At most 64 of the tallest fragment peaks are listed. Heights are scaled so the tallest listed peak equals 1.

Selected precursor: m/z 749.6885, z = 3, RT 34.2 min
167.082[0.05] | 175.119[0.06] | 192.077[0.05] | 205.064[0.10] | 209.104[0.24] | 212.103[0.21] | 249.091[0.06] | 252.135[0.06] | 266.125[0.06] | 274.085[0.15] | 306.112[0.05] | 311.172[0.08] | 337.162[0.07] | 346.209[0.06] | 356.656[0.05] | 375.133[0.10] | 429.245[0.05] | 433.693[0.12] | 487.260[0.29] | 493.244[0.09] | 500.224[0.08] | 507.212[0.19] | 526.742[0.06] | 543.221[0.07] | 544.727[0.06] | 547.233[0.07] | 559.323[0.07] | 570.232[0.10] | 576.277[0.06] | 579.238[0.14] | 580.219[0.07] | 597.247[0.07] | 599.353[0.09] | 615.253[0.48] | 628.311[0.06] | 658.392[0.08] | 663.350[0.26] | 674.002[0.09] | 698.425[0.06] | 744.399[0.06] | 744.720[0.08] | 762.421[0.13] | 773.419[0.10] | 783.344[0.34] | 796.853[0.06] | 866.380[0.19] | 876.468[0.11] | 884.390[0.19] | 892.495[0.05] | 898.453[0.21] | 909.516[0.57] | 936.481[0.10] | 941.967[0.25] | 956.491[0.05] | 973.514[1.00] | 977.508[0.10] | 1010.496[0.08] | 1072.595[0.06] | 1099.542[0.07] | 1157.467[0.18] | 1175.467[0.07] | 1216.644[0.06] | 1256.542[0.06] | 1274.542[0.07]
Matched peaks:
- y(3), 346.21
- y(4), 493.24
- y(6), 663.35
- y(7), 762.42
- y(8), 876.47
- y(9), 973.51
- y(9)^2+, 487.26
- y(12), 1216.64
- b(2), 209.10
- b(3), 266.13
- b(4), 337.16
- b(5), 500.22
- b(6), 615.25
- b(7)^2+, 356.66
- b(8), 783.34
- b(9), 884.39
- b(11)^2+, 544.73
- b(13), 1274.54
- y(4)-CH4SO, 429.25
- y(6)-CH4SO, 599.35
- y(9)-CH4SO, 909.52
- y(9)-NH3, 956.49
- b(6)-H2O, 597.25
- b(9)-H2O, 866.38
- b(9)-H2O^2+, 433.69
- b(10)-H2O^2+, 507.21
- b(12)-H2O, 1157.47
- b(12)-H2O^2+, 579.24
- b(13)-H2O, 1256.54
- internal M[Oxidation]G, 205.06
- internal PN, 212.10
- internal TM[Oxidation], 249.09
- internal TM[Oxidation]G, 306.11
- internal VPN, 311.17
- internal PNVGLM[Oxidation], 628.31
First choice: AHGAYDPATM[Oxidation]GSVPNVGLM[Oxidation]AQK
Reliability: secure, 99%
Alternatives: nothing close
Backbone bonds with an ion: 16 of 21
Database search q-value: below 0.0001
Source protein: Isocitrate dehydrogenase [NADP] (icd, Q0RKL6)
Residues: 393-414
Taxon: Frankia alni
Precursor neutral mass: 2246.044 Da

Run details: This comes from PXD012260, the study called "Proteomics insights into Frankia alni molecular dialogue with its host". Material from Frankia alni ACN14a was analysed. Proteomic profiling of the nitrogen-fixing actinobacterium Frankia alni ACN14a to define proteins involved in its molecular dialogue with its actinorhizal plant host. Conditions of this sample: strain: ACN14a. Enzymatic digestion was performed using trypsin. The mass spectrometer used for acquisition was Q Exactive.